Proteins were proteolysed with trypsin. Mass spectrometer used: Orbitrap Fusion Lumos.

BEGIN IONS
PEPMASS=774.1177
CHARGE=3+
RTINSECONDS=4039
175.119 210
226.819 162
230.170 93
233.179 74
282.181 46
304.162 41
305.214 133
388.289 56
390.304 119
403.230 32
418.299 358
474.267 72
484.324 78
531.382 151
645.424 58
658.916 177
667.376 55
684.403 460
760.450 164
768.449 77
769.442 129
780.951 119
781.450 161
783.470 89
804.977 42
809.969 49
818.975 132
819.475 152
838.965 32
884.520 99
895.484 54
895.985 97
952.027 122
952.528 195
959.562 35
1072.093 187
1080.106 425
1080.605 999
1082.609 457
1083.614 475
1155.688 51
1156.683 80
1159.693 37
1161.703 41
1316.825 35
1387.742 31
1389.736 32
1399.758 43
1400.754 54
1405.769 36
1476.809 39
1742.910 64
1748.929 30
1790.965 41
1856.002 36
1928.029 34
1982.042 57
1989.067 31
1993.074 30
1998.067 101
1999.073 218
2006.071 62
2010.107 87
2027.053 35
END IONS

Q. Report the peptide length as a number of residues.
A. A total of 15 residues.

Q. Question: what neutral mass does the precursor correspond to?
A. Subtract 1.00728 from the m/z and multiply the result by 3: 2319.331 Da.

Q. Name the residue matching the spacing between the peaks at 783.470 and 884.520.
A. The interval measures 101.050 and matches threonine (T), residue mass 101.048.

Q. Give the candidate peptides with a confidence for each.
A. (tmtpro)-IINDEDK(tmtpro)TVPLAVER, firm

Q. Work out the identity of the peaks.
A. 175.119 = y1, 304.162 = y2, 403.230 = y3, 474.267 = y4, 684.403 = y6, 783.470 = y7, 884.520 = y8, 1316.825 = y9, 658.916 = y9 2+, 780.951 = y11 2+, 895.484 = y13 2+, 952.027 = y14 2+, 418.299 = b1, 531.382 = b2, 645.424 = b3, 760.450 = b4, 769.442 = b8 2+, 818.975 = b9 2+, 959.562 = b12 2+, 667.376 = y6-NH3, 809.969 = b9-H2O 2+, 390.304 = a1, 768.449 = precursor-NH3 3+, 282.181 = int PLA, 305.214 = whole tag, 781.450 = y11 2+ 13C, 819.475 = b9 2+ 13C, 895.985 = y13 2+ 13C, 952.528 = y14 2+ 13C

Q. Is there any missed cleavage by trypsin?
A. It contains 1, located after K7.